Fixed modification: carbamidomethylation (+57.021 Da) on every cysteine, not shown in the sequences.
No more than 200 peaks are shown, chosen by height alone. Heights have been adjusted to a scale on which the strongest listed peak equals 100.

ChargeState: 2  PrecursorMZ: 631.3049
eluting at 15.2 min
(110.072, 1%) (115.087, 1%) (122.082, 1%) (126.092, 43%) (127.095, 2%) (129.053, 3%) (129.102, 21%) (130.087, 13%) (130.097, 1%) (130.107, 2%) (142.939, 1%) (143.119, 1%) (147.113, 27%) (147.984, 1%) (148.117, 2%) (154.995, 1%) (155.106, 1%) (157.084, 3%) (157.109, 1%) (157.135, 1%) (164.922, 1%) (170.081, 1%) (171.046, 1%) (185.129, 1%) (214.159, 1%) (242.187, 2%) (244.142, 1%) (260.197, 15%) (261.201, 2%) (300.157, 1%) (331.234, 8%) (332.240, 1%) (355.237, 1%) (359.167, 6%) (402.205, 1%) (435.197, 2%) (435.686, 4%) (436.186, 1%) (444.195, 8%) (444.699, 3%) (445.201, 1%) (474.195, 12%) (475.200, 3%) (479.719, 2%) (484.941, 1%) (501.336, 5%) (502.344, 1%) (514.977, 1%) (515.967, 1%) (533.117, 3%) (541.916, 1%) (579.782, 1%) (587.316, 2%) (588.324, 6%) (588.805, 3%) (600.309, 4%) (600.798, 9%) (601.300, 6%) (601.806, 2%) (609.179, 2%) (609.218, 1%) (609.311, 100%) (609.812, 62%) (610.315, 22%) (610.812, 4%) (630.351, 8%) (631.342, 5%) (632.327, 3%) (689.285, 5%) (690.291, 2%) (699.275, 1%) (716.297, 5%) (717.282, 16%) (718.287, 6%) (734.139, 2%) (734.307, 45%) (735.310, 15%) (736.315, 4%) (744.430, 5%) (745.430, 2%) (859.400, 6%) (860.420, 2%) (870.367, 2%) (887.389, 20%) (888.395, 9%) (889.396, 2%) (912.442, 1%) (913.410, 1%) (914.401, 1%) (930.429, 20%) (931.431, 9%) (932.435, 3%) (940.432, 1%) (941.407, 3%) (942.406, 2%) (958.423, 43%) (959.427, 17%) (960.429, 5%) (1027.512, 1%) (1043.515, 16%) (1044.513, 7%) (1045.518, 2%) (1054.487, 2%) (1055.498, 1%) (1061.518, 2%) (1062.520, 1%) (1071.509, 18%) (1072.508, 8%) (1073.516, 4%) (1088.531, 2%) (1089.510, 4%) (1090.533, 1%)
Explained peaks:
mz,ion
129.10,y1-H2O
130.09,y1-NH3
130.11,y1-H2O iso1
147.11,y1
148.12,y1 iso1
242.19,y2-H2O
244.14,b2
260.20,y2
261.20,y2 iso1
331.23,y3
332.24,y3 iso1
359.17,b3
474.20,b4
475.20,b4 iso1
689.29,a6
690.29,a6 iso1
699.28,b6-H2O
717.28,b6
718.29,b6 iso1
Sequence: RSDDNEK[Malonyl]ALK (99%)
Modifications: malonylation on K7
Elemental formula: C50H84N16O22
Backbone bonds with an ion: 7 of 9
Source protein: Adenylate kinase 2, mitochondrial (Ak2, Q9WTP6)

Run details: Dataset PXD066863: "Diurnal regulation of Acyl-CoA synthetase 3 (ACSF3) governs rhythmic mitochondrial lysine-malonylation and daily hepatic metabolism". The origin of the sample is Mus musculus. The study asks how the mitochondrial enzyme ACSF3 drives daily rhythms of protein lysine malonylation and hepatic metabolism. Livers from control shRNA and Acsf3 knockdown mice were collected around the clock, spiked with a common heavy SILAC liver reference, and malonylated peptides were enriched and quantified. Conditions of this sample: material: liver; genotype: Acsf3 knockdown (sh-Acsf3); time: 21 hour; extract: anti-malonyl-lysine antibody enrichment; spike-in: heavy SILAC liver reference mix. The proteins had been digested by trypsin. Fragmentation by HCD; spectra measured on Orbitrap Exploris 480.